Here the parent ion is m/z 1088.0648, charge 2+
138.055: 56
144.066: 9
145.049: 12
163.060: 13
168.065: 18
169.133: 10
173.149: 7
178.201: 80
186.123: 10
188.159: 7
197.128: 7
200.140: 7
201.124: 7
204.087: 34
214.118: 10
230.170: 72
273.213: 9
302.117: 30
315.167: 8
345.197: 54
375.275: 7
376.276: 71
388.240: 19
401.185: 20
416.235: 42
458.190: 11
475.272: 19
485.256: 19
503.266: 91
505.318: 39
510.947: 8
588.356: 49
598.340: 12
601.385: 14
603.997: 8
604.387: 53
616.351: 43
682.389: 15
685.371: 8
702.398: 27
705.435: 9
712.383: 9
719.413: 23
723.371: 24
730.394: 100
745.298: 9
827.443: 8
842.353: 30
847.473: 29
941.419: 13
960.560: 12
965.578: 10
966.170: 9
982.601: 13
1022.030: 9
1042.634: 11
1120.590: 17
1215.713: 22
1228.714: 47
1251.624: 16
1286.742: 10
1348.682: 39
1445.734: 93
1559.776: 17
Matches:
  [TMT6plex]-DASINPPMC[Carbamidomethyl]LQDVEK[TMT6plex], 0.99
Mods: a TMT 6/10/11-plex tag on the N-terminus, carbamidomethylation on C9 and a TMT 6/10/11-plex tag on K15 | Calculated monoisotopic mass: 2174.1117 Da | Backbone bonds with an ion: 14 of 14 | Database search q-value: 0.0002 | Species: Mus musculus | Neutral mass: 2174.115 Da | Residues the ladder does not order: none
Labelled peaks:
138.055: 56 ?
144.066: 9 ?
145.049: 12 ?
163.060: 13 ?
168.065: 18 ?
169.133: 10 ?
173.149: 7 ?
178.201: 80 ?
186.123: 10 ?
188.159: 7 ?
197.128: 7 ?
200.140: 7 ?
201.124: 7 internal-SI
204.087: 34 ?
214.118: 10 ?
230.170: 72 whole tag
273.213: 9 ?
302.117: 30 ?
315.167: 8 internal-SIN
345.197: 54 b1
375.275: 7 ?
376.276: 71 y1
388.240: 19 a2
401.185: 20 ?
416.235: 42 b2
458.190: 11 ?
475.272: 19 a3
485.256: 19 b3-H2O
503.266: 91 b3
505.318: 39 y2
510.947: 8 ?
588.356: 49 a4
598.340: 12 b4-H2O
601.385: 14 ?
603.997: 8 ?
604.387: 53 y3
616.351: 43 b4
682.389: 15 ?
685.371: 8 ?
702.398: 27 a5
705.435: 9 ?
712.383: 9 b5-H2O
719.413: 23 y4
723.371: 24 y10²⁺
730.394: 100 b5
745.298: 9 internal-PMC[Carbamidomethyl]LQD
827.443: 8 b6
842.353: 30 ?
847.473: 29 y5
941.419: 13 ?
960.560: 12 y6
965.578: 10 ?
966.170: 9 ?
982.601: 13 ?
1022.030: 9 ?
1042.634: 11 ?
1120.590: 17 y7
1215.713: 22 ?
1228.714: 47 ?
1251.624: 16 y8
1286.742: 10 ?
1348.682: 39 y9
1445.734: 93 y10
1559.776: 17 y11

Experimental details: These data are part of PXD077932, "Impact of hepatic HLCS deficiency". The biological material was derived from Mus musculus. Experimental condition: run type: fraction series; material: liver; genotype: Hlcs floxed; time: 24 h fasted; tmt mix: eGFP-injected control and iCre-injected Hlcs liver knockout; fraction: 13. Enzyme: trypsin. Run on Orbitrap Fusion Lumos, fragmented with HCD.